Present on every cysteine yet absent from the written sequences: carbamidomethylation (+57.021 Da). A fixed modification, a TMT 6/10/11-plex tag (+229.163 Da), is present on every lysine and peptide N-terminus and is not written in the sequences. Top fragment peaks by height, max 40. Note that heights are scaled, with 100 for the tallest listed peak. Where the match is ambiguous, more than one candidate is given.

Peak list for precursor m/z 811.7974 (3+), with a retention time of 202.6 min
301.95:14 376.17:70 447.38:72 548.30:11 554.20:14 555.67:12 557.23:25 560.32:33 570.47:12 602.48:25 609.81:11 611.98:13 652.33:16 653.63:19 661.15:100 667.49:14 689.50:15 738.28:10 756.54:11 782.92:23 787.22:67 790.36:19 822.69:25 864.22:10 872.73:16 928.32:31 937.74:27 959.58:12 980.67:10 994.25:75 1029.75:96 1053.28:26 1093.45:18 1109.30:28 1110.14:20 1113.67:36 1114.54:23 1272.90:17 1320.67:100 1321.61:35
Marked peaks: y_1 +K (376.17), y_2 +A (447.38), y_3 +L (560.32), y_4 +E (689.50), y_5 +T (790.36), y_8 +PII (1113.67), y_8++ (557.23), b_5 (756.54), b_8 +T(+79.97)GV (1093.45), b_10 +NI (1320.67), b_10++ (661.15), b_13++ +PII (822.69), b_14++ +T (872.73), b_17++ +ELA (1029.75), b_5-H2O (738.28), b_9-H3PO4++ (555.67), b_10-H3PO4++ (611.98), b_15-H2O++ (928.32), b_17-H3PO4++ (980.67), b_15++ or y_15-H2O++ (937.74), b_16++ or b_7 (994.25), y_8 isotope (1114.54), b_10 isotope (1321.61)
Leading candidate: QPSITT(+79.97)GVNIPIITELAK
Confidence: 0.50
Other candidates: QPS(+79.97)ITTGVNIPIITELAK (0.35); QPSIT(+79.97)TGVNIPIITELAK (0.15)
Neutral mass: 2432.370 Da

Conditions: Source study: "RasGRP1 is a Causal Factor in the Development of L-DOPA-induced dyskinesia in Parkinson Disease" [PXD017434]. The sample was obtained from Mus musculus. Experimental condition: material: striatum; treatment: L-DOPA; extract: phosphopeptide enrichment (Fe-NTA). The protease here was trypsin. Instrument: Orbitrap Fusion, CID. MS2 resolution: low (0.5 m/z tolerance).